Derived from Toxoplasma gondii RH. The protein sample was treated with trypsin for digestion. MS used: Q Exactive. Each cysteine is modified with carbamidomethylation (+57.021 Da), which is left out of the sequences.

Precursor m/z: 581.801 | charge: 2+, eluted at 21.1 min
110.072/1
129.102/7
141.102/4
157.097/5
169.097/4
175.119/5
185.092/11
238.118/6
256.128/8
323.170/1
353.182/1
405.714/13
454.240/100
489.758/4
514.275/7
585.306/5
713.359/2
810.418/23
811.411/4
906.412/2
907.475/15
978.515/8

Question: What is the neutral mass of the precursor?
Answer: 1161.587 Da, i.e. (m/z − 1.00728) × 2.

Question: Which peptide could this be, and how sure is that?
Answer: SPAPPQAPQNR
Confidence in the match: 99%

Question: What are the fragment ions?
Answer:
175.119 → y1
514.275 → y4
585.306 → y5
713.359 → y6
810.418 → y7
405.714 → y7++
907.475 → y8
454.240 → y8++
978.515 → y9
489.758 → y9++
185.092 → b2
256.128 → b3
353.182 → b4
238.118 → b3-H2O
157.097 → a2
141.102 → internal-PA-CO
169.097 → internal-PA
323.170 → internal-PPQ

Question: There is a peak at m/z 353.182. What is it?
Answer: What appears at m/z 353.182 is b4, namely the first 4 residues (SPAP), charge 1+.

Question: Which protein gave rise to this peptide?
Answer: non-specific serine/threonine protein kinase (TGVEG_289050, V4Z0D1), residues 2263 to 2273 (shared; other genes: 1).